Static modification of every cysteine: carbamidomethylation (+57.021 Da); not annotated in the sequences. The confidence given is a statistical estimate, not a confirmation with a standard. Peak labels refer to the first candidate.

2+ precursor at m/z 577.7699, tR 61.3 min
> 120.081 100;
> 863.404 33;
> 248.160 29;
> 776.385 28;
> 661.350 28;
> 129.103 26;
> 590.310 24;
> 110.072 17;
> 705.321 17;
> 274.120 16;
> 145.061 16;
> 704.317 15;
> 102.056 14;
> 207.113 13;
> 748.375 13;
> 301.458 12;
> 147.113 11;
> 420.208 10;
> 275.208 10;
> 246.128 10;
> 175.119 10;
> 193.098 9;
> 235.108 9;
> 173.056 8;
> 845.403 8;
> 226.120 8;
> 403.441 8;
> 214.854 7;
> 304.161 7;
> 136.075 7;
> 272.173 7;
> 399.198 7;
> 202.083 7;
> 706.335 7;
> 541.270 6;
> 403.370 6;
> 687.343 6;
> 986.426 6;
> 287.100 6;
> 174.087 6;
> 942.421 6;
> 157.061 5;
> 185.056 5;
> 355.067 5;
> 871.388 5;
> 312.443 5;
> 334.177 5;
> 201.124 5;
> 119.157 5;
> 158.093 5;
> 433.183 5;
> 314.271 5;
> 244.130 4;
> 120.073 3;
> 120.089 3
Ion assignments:
mz,ion
120.081,immonium F
129.103,y1-H2O
145.061,b2
147.113,y1
173.056,internal GD
207.113,internal SF-CO
235.108,internal SF
248.160,y2
274.120,b3-H2O
420.208,y4
590.310,y6
661.350,y7
776.385,y8
845.403,y9-H2O
863.404,y9
Peptide candidates:
* GSFSDAGLGDTK, confident, 99%
PTMs: none
Monoisotopic mass: 1153.5251 Da
Explained intensity: 55%
Bonds covered: 8 of 11
Protein match: Thyroid hormone receptor-associated protein 3 (THRAP3, A0A4X1VYM7)
Residues: 377-388
Order not fixed by the main ion series: G1-S2, G7-L8, G9-D10

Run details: The sample was taken from Sus scrofa domesticus. Proteins were digested with trypsin. The peptide ions were fragmented by HCD; the mass spectrometer was Q Exactive HF.